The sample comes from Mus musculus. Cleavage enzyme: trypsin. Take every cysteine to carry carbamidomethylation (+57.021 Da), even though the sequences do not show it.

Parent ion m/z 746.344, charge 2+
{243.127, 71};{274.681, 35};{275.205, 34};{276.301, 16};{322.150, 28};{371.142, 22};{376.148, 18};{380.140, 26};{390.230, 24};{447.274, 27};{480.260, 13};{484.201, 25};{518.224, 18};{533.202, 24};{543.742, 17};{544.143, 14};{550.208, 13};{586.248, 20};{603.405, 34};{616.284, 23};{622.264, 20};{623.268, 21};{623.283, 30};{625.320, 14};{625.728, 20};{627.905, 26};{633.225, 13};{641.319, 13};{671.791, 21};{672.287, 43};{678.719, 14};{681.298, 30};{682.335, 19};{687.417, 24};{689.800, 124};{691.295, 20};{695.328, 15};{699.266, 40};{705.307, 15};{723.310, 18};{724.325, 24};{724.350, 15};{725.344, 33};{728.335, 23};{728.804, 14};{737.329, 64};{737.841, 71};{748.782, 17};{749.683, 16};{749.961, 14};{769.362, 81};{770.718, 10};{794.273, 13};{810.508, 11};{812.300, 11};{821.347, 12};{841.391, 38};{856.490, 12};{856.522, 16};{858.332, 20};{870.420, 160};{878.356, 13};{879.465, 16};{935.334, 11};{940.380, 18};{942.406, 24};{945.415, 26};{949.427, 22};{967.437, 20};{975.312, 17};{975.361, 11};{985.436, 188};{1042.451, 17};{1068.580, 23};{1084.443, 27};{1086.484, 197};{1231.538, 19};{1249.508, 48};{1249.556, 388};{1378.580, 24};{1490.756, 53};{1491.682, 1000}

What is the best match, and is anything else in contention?
LEYTDTSYEDKK
Estimated probability: 0.99
Other possibilities: -

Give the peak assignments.
- y10, 1249.556
- y9, 1086.484
- y8, 985.436
- y7, 870.420
- y11 2+, 689.800
- y6, 769.362
- b2, 243.127
- precursor-H2O 2+, 737.329
- y2, 275.205
- y11-NH3 2+, 681.298
- b9-H2O, 1084.443
- int. YTD, 380.140
- y11, 1378.580
- y3, 390.230
- y10-H2O 2+, 616.284
- y8-H2O, 967.437
- b5, 622.264
- y5, 682.335
- y10-H2O, 1231.538
- b6, 723.310
- y9 2+, 543.742
- b6-H2O, 705.307

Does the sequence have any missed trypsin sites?
1, located after K11.

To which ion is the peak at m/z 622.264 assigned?
You are looking at b5 at m/z 622.264, which corresponds to the first 5 residues (LEYTD), charge 1+.

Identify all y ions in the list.
y2, y3, y5, y6, y7, y8, y9, y10 and y11.

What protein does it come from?
Glutathione S-transferase Mu 2 (Gstm2, P15626), residues 21 to 32 (not unique: other genes encoding it, 1).